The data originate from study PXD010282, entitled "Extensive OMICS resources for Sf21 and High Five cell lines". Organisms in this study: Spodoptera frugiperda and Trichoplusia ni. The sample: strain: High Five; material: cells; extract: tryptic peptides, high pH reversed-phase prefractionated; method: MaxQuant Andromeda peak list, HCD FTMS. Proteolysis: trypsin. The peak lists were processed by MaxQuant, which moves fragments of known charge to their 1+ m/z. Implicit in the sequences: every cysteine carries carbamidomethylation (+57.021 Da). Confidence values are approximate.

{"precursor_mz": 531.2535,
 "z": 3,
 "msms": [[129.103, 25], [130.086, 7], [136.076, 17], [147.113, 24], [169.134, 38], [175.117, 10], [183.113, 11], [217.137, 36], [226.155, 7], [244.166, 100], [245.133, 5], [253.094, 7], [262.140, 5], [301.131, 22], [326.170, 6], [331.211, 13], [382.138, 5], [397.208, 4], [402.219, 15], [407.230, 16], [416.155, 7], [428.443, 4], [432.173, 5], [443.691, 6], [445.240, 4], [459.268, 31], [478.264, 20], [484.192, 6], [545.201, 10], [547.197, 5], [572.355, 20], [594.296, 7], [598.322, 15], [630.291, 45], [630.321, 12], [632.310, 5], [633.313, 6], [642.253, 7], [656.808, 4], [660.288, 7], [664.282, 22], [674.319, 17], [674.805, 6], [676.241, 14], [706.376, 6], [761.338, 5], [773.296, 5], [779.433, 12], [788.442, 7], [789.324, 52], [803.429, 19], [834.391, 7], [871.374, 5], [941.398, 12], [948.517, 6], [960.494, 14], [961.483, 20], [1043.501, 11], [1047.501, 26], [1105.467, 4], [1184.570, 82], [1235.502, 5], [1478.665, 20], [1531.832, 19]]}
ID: LMYHDEPLDAYPK
Probability correct: 99%
Modifications: none
Elemental formula: C73H106N16O22S
Theoretical neutral mass: 1590.7388 Da
Mass error: -0.1 ppm
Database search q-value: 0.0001
Residues whose order the peaks leave open: L8-D9
Fragment matches:
* 129.103 = y1-H2O
* 130.086 = y1-NH3
* 136.076 = immonium Y
* 147.113 = y1
* 217.137 = a2
* 226.155 = y2-H2O
* 244.166 = y2
* 245.133 = b2
* 253.094 = internal HD
* 301.131 = internal YH
* 326.170 = internal PLD
* 382.138 = internal HDE
* 397.208 = internal PLDA
* 402.219 = y7(2+)
* 407.230 = y3
* 416.155 = internal YHD
* 432.173 = internal MYH
* 443.691 = b7(2+)
* 478.264 = y4
* 545.201 = internal YHDE
* 547.197 = internal MYHD
* 660.288 = b5
* 674.319 = y11(2+)
* 674.805 = b11(2+)
* 706.376 = y6
* 789.324 = b6
* 803.429 = y7
* 1047.501 = y9
* 1184.570 = y10
* 1478.665 = y12